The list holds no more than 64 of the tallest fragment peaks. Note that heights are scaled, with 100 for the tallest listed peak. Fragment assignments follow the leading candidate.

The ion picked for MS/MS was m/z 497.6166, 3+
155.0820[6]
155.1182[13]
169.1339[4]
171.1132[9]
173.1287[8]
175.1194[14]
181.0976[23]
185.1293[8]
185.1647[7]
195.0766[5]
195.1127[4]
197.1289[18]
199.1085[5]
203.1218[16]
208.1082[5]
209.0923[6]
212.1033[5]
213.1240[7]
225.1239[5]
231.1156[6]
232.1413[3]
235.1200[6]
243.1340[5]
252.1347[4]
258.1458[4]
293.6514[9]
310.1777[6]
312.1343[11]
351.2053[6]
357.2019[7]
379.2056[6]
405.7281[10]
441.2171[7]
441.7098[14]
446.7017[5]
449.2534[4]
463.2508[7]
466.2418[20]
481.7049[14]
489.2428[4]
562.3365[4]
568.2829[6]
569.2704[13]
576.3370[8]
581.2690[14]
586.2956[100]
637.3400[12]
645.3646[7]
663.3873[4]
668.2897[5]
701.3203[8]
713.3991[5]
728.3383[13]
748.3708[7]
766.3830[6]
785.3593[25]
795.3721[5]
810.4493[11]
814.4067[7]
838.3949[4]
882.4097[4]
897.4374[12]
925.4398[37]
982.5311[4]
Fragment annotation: {"208.1082": "b2-H2O", "209.0923": "b2-NH3", "357.2019": "y7²⁺", "405.7281": "y8²⁺", "449.2534": "b9-H2O²⁺", "463.2508": "y5", "562.3365": "b6-H2O", "576.3370": "y6", "663.3873": "b7-H2O", "713.3991": "y7", "810.4493": "y8", "982.5311": "y10"}
ID: QPAVIATPHLGASTK - fairly high, 90%
PTMs: none; Elemental formula: C66H111N19O20; Monoisotopic mass: 1489.8253 Da; Precursor mass error: +1.8 ppm; Residues the ladder does not order: Q1-I5, A6-T7, G11-K15

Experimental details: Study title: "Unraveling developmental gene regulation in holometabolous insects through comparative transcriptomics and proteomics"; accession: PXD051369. The sample was taken from Bombyx mori. Experimental condition: material: whole animal; time: pupa, day 3 post-pupation; stage: pupa. The digestion used trypsin. Tandem mass spectra were obtained on Orbitrap Exploris 480 by means of HCD fragmentation.